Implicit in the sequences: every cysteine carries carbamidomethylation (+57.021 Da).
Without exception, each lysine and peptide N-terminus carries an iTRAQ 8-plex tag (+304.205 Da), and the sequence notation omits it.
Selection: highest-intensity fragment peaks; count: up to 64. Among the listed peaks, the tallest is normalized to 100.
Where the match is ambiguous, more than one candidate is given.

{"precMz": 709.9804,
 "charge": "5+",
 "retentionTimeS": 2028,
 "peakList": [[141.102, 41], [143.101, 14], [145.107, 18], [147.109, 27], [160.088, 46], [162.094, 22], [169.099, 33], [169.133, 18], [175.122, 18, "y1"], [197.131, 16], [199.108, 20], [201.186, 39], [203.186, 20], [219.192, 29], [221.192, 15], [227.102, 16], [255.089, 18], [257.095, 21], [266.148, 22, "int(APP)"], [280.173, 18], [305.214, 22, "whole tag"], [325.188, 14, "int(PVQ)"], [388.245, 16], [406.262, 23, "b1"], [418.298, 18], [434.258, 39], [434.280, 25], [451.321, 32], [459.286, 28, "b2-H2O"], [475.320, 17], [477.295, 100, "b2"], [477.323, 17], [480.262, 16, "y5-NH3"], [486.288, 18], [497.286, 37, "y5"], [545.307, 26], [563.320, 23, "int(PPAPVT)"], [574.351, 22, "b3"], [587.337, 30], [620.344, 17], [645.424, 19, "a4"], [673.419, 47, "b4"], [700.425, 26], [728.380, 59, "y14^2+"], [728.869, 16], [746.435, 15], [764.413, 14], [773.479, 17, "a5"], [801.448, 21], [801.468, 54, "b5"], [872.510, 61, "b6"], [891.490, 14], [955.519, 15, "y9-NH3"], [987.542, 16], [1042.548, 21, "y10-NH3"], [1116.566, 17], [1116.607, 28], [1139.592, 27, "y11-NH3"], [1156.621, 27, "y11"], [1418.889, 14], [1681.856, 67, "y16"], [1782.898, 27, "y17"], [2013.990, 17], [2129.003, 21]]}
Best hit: TAPVQAPPAPVTVTETPEPAMPSGVYRPPGAR
Probability: 90%
Molecular formula: C151[13C]7H253N42[15N]O47S
Calculated mass: 3544.8655 Da
Error: +0.0 ppm
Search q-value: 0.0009
Protein match: Protein CDV3 (Cdv3, Q4VAA2)
Observed mass: 3544.866 Da
Residues the ladder does not order: P7-E15, P17-E18, P19-M21, P22-R27, P28-A31

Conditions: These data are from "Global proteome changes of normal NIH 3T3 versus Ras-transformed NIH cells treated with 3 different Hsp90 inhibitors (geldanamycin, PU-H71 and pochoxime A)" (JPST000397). Species of origin: Mus musculus. Recorded for this sample: material: cultured fibroblast cells; time: 24 h treatment; medium: DMEM with 10% fetal bovine serum; mixed in run: normal NIH-3T3 and Ras-transformed NIH-3T3 cells treated with vehicle (DMSO), geldanamycin, PU-H71 or pochoxime A. Proteins were cut into peptides with trypsin. The spectra were recorded on TripleTOF 5600.